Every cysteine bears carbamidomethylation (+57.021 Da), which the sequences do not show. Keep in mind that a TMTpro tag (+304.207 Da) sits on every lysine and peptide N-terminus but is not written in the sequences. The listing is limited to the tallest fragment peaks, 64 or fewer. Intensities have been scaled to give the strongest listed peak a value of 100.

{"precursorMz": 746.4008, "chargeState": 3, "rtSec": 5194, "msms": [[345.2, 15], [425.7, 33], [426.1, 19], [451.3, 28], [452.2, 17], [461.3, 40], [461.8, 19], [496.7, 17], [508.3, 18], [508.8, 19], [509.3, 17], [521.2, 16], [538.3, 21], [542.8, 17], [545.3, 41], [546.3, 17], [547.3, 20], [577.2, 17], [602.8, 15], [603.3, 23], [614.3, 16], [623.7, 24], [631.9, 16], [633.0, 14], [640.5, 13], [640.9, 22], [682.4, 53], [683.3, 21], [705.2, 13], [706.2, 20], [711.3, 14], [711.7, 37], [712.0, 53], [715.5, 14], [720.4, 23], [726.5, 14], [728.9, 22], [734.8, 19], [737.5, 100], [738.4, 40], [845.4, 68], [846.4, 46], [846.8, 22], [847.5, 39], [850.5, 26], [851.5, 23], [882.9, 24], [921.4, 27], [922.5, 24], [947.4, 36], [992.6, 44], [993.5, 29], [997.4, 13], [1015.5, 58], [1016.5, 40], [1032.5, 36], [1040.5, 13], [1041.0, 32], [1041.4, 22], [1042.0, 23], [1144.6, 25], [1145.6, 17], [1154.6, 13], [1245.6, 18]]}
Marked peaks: 345.2 is y3 +VAR, 545.3 is y5 +AE, 682.4 is y6 +H, 845.4 is y7 +Y, 1015.5 is y9 +GL, 508.3 is y9++, 1144.6 is y10 +E, 1245.6 is y11 +T, 577.2 is y16+++, 737.5 is b4, 850.5 is b5 +I, 921.4 is b6 +A, 992.6 is b7 +A, 640.5 is b10++ +TEG, 846.8 is b13++ +LYH, 947.4 is b15++ +AE, 1032.5 is b17++ +VA, 602.8 is b9-H2O++, 546.3 is y5 iso1, 683.3 is y6 iso1, 738.4 is b4 iso1, 846.4 is y7 iso1, 993.5 is b7 iso1, 1016.5 is y9 iso1, 1145.6 is y10 iso1
Match: FGLDIAATEGLYHAEVAR (confident, 99%)
Precursor error: -0.3 ppm
Backbone bonds with an ion: 13 of 17
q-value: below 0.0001
Protein match: UDP-N-acetylglucosamine 1-carboxyvinyltransferase (KY5_6128c, A0A291QI05)
Protein positions: 207-224
Species: Streptomyces formicae
Precursor neutral mass: 2236.181 Da

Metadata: organism=Streptomyces formicae. Sample conditions: material: whole-cell biomass; medium: SFM agar; time: 5 days growth. The digest was prepared with trypsin. Note that the data were acquired on Orbitrap Eclipse with CID fragmentation. Fragment m/z values are accurate only to about 0.5.